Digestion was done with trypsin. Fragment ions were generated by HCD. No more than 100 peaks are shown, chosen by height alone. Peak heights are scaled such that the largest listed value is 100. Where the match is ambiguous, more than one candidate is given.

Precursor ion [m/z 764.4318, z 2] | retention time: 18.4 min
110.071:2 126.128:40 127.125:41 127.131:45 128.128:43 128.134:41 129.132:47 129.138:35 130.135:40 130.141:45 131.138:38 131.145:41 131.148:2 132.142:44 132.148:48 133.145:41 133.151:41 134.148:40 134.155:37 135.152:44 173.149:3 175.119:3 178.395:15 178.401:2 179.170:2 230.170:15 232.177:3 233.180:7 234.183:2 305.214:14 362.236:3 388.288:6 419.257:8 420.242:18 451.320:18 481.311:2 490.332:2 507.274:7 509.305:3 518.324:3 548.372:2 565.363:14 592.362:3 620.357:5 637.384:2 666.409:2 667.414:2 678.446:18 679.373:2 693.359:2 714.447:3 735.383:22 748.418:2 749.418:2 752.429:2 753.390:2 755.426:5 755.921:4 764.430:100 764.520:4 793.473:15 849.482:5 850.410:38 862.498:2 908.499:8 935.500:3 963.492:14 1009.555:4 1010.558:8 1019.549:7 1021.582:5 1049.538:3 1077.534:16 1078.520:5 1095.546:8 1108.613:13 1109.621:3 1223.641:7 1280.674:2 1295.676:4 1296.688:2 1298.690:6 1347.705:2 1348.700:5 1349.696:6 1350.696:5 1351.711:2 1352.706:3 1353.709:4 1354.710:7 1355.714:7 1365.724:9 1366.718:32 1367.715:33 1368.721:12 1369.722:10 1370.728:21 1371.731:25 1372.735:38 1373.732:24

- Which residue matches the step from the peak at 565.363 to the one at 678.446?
  The interval measures 113.083 and matches leucine or isoleucine (L/I), residue mass 113.084.

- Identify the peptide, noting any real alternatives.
  (tmtpro)-DSLDDLNK(tmtpro)
Probability: 99%
Competing matches: -

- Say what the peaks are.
  451.320 y1, 565.363 y2, 678.446 y3, 793.473 y4, 908.499 y5, 1021.582 y6, 1108.613 y7, 420.242 b1, 507.274 b2, 620.357 b3, 735.383 b4, 850.410 b5, 963.492 b6, 1077.534 b7, 592.362 a3, 935.500 a6, 1049.538 a7, 755.426 precursor-H2O(2+), 764.430 precursor(2+), 305.214 tag ion, 126.128 tag reporter, 127.125 tag reporter, 127.131 tag reporter, 128.128 tag reporter, 128.134 tag reporter, 129.132 tag reporter, 129.138 tag reporter, 130.135 tag reporter, 130.141 tag reporter, 131.138 tag reporter, 131.145 tag reporter, 131.148 tag reporter, 132.142 tag reporter, 132.148 tag reporter, 133.145 tag reporter, 133.151 tag reporter, 134.148 tag reporter, 134.155 tag reporter, 135.152 tag reporter, 755.921 precursor-H2O(2+) isotope, 1109.621 y7 isotope

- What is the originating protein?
  Deoxyhypusine hydroxylase (LIA1, P47120), residues 125 to 132.

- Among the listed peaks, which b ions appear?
  b1, b2, b3, b4, b5, b6 and b7.

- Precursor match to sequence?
  We calculate m/z 764.4291, so the error is +3.5 ppm.